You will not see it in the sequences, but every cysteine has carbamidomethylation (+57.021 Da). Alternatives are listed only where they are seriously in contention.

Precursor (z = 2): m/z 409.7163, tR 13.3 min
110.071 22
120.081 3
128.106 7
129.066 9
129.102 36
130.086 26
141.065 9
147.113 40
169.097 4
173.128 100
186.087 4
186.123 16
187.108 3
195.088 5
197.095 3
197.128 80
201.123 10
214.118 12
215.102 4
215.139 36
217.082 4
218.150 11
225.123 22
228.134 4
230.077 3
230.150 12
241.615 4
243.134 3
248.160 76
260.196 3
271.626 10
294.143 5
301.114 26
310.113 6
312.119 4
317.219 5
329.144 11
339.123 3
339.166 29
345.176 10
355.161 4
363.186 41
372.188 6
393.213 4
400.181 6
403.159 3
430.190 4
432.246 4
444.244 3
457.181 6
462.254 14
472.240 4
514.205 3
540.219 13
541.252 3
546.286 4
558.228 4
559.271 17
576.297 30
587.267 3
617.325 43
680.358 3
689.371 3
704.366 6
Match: ELNVDTK
Estimated confidence: 99%
PTMs: none
Chemical formula: C34H59N9O14
Theoretical neutral mass: 817.4181 Da
Precursor mass error: -0.1 ppm
Matched intensity: 45%
Bonds covered: 5 of 6
Order taken from the database: E1-L2
Peak labels: 129.10 = y1-18; 130.09 = y1-17; 147.11 = y1; 215.14 = a2; 225.12 = b2-18; 230.15 = y2-18; 243.13 = b2; 248.16 = y2; 329.14 = internal NVD; 339.17 = b3-18; 345.18 = y3-18; 363.19 = y3; 430.19 = internal NVDT; 444.24 = y4-18; 462.25 = y4; 559.27 = y5-17; 576.30 = y5

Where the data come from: Protease: trypsin. Setup: Q Exactive, HCD.